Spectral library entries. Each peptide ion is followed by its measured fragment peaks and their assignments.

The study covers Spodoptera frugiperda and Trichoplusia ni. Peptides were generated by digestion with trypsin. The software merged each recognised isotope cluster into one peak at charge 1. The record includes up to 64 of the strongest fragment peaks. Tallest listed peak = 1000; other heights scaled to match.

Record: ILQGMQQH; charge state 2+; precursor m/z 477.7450
110.072 870 (H immonium),
120.081 109,
129.102 567,
130.087 354,
131.118 119,
136.076 162,
141.102 97,
143.118 119,
147.113 535,
156.077 834 (y1),
159.113 70,
169.097 243,
175.119 152,
183.149 196,
199.108 278,
199.181 1000 (a2),
211.144 163,
213.087 71,
227.103 288,
227.176 194 (b2),
235.083 292,
239.115 89,
240.098 71,
242.150 124,
246.181 200,
248.114 116,
249.098 171,
252.110 197,
266.125 197 (y2-18),
267.109 409 (y2-17),
268.165 181,
284.134 155 (y2),
300.100 219,
314.135 67,
317.127 272 (int QGM),
334.154 65,
374.208 90,
378.141 108,
394.183 100 (y3-18),
395.167 300 (y3-17),
411.151 140,
412.195 65 (y3),
414.271 951,
427.176 97,
428.159 121,
429.162 523,
445.186 100 (int QGMQ),
445.245 97,
543.235 70 (y4),
543.324 98,
555.235 95,
556.220 94,
573.243 65,
597.251 119,
600.256 303 (y5),
608.284 65,
616.331 207,
693.275 77,
694.263 69,
704.435 107,
710.304 347,
711.289 351 (y6-17),
745.373 297,
842.425 456
Match probability: 0.99

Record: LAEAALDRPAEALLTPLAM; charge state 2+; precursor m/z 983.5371
120.081 46,
129.103 53,
133.086 108,
147.113 66,
150.058 73 (y1),
155.081 48,
157.134 93 (a2),
169.134 55,
183.149 698,
185.128 216 (b2),
199.108 59,
201.087 49,
211.144 812,
215.139 72,
218.150 46,
221.095 138 (y2),
227.175 46,
255.171 297,
256.131 66,
272.125 51 (int AEA),
282.181 479 (int PLA),
284.124 627,
294.182 76 (int LTP-18),
312.191 141 (int LTP),
314.171 91 (b3),
331.234 166,
334.178 52 (y3),
343.162 52 (int AEAA),
368.255 72,
369.214 49,
369.258 122,
370.217 56,
383.229 96 (int TPLA),
385.208 60 (b4),
397.208 179,
398.211 277,
431.232 572 (y4),
441.256 63,
450.236 49,
456.245 72 (b5),
468.246 97,
469.248 176,
532.279 119 (y5),
597.344 72,
614.352 186,
615.354 1000,
729.440 59,
753.389 68,
836.468 50,
840.458 125 (b8),
1008.552 45 (b10),
1024.511 78,
1095.548 63,
1137.591 375 (b11),
1171.602 165,
1208.627 559 (b12),
1293.717 141 (a13),
1321.712 382 (b13),
1406.798 264 (a14),
1434.793 238 (b14),
1491.825 294,
1507.849 474 (a15),
1517.833 240 (b15-18),
1535.843 530 (b15)
Match probability: 0.99

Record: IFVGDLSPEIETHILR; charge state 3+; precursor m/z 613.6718
110.072 412 (H immonium),
120.081 583 (F immonium),
129.102 75 (int VG-28),
136.076 49,
141.102 51,
143.118 65,
147.113 43,
157.097 46 (int VG),
158.092 42 (y1-17),
159.077 42,
173.056 91 (int GD),
175.119 306 (y1),
183.055 48,
183.113 40 (int LS-18),
185.056 39,
187.071 105,
199.108 57 (int PE-28),
199.180 62,
201.123 133 (int LS),
219.149 108 (int FV-28),
227.103 131 (int PE),
229.118 47 (int DL),
230.077 216,
233.165 541 (a2),
237.134 46,
247.144 51 (int FV),
255.170 88,
261.160 341 (b2),
269.161 231,
271.176 95 (y2-17),
272.124 175 (int VGD),
286.139 75 (int GDL),
288.203 70 (y2),
300.155 231,
314.133 63 (int SPE),
315.167 75,
326.207 126,
334.187 51,
340.187 40 (int PEI),
342.215 39 (b3-18),
355.160 71,
357.213 49,
373.173 84 (int GDLS),
390.209 44,
413.240 65,
465.282 218 (int THIL),
537.278 118,
538.347 58 (y4),
564.351 55,
639.393 134 (y5),
663.382 70,
684.345 130,
701.410 97,
762.452 107,
768.435 194 (y6),
798.387 128,
814.494 61,
881.519 214 (y7),
885.421 334,
958.572 60,
992.547 41 (y8-18),
1010.561 126 (y8),
1107.615 1000 (y9),
1194.648 270 (y10)
Match probability: 0.99

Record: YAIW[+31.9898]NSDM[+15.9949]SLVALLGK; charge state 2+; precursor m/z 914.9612
110.072 45,
120.081 78,
129.102 279 (y1-18),
130.087 123 (y1-17),
131.118 201,
133.086 47,
136.076 480 (Y immonium),
141.102 43,
146.060 68,
147.113 241 (y1),
157.134 124 (int AI-28),
173.129 96 (int SL-28),
174.055 268,
175.119 57,
185.129 126 (int AI),
186.123 152 (y2-18),
187.108 48 (y2-17),
191.082 43,
201.124 71 (int SL),
202.050 98,
204.135 985 (y2),
207.113 605 (a2),
235.108 1000 (b2),
263.070 47 (int DM[+15.9949]),
284.197 67 (int LVA),
287.103 46,
288.098 67,
298.209 51,
303.171 56,
304.166 66 (int IW[+31.9898]-28),
311.172 42,
317.218 757 (y3),
332.160 200 (int IW[+31.9898]),
333.119 122 (int W[+31.9898]N),
348.191 113 (b3),
403.197 75 (int AIW[+31.9898]),
420.153 102 (int W[+31.9898]NS),
430.303 370 (y4),
446.203 44 (int IW[+31.9898]N),
450.235 40,
501.340 628 (y5),
566.261 61 (b4),
600.408 261 (y6),
713.492 80 (y7),
800.524 136 (y8),
817.335 44,
826.382 43,
847.294 47,
865.314 39,
947.570 46,
964.378 41,
998.592 75 (y10-64),
1062.590 99 (y10),
1085.627 120 (y11-64),
1098.416 98 (b9-18),
1149.628 107 (y11),
1199.667 131 (y12-64),
1211.501 55 (b10-18),
1246.625 40 (y12-17),
1263.661 135 (y12),
1400.705 71,
1417.730 50 (y13-64),
1464.693 51 (y13-17),
1481.726 49 (y13)
Match probability: 0.90

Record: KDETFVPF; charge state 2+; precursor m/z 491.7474
110.072 118,
120.081 281 (F immonium),
129.102 153,
130.086 69,
131.118 42,
136.076 64,
143.118 128,
147.113 117,
156.077 41,
157.134 1000,
158.093 29,
171.113 101,
174.054 64,
175.119 240,
183.056 51,
183.149 52,
185.129 680,
197.129 34,
199.181 38,
201.124 32,
213.160 36,
217.134 84,
226.118 53 (b2-18),
228.134 69,
239.176 48,
242.150 76,
244.129 94 (b2),
249.124 30,
255.145 108,
262.140 57,
263.139 836 (y2),
271.175 93,
284.196 165,
313.187 66,
313.224 34,
319.162 111,
328.115 35,
332.161 68,
341.218 32,
343.197 38,
355.160 31 (b3-18),
367.235 32,
373.172 29 (b3),
387.274 38,
403.198 87,
412.256 55,
456.208 29 (b4-18),
458.309 137,
466.231 196,
513.340 38,
571.393 58,
603.277 44 (b5-18),
621.286 70 (b5),
628.414 499,
667.272 104,
678.357 41,
684.300 92,
692.364 48 (a6),
699.451 621,
702.347 35 (b6-18),
720.356 65 (b6),
797.382 165,
798.518 544,
868.419 222
Match probability: 0.95